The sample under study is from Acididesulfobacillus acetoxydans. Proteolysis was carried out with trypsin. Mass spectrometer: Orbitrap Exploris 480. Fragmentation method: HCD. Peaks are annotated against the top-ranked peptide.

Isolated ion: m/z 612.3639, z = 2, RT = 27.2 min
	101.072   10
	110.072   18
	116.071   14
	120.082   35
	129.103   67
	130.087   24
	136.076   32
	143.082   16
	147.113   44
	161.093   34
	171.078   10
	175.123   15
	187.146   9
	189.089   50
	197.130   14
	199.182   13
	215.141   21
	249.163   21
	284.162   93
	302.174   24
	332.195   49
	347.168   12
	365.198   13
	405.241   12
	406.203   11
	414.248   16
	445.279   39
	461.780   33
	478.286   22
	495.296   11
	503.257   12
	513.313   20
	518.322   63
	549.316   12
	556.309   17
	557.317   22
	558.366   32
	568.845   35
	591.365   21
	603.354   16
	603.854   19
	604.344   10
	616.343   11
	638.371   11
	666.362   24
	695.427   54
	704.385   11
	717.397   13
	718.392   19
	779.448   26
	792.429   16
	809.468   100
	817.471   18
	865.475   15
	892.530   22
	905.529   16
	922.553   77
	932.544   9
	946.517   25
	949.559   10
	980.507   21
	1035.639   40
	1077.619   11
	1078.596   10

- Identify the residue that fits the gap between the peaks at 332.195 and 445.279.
  Spacing 113.084 -> leucine or isoleucine (L/I), residue mass 113.084.

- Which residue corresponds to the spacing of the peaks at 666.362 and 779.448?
  The gap amounts to 113.086; the matching residue is leucine or isoleucine (L/I) at residue mass 113.084.

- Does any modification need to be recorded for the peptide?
  No, none.

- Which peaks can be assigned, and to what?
  y1+ +K at 147.113; y3+ +GQ at 332.195; y4+ +L at 445.279; y5+ +L at 558.366; y6+ +H at 695.427; y7+ +N at 809.468; y7++ at 405.241; y8+ +L at 922.553; y8++ at 461.780; y9+ +L at 1035.639; y9++ at 518.322; y10++ +T at 568.845; b2+ +ST at 189.089; b3+ +L at 302.174; b6+ +LNH at 666.362; b7+ +L at 779.448; b8+ +L at 892.530; b9+ +G at 949.559; b10+ +Q at 1077.619; y1-H2O+ at 129.103; y1-NH3+ at 130.087; y8-NH3+ at 905.529; b2-H2O+ at 171.078; b3-H2O+ at 284.162; a2+ at 161.093; a6+ at 638.371; precursor-H2O++ at 603.354; precursor-NH3++ at 603.854; internal-TL-CO at 187.146; internal-TL-H2O at 197.130; internal-TL at 215.141; internal-LNH at 365.198; imm. Q at 101.072; imm. H at 110.072

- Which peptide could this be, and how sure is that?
  1. STLLNHLLGQK (0.99)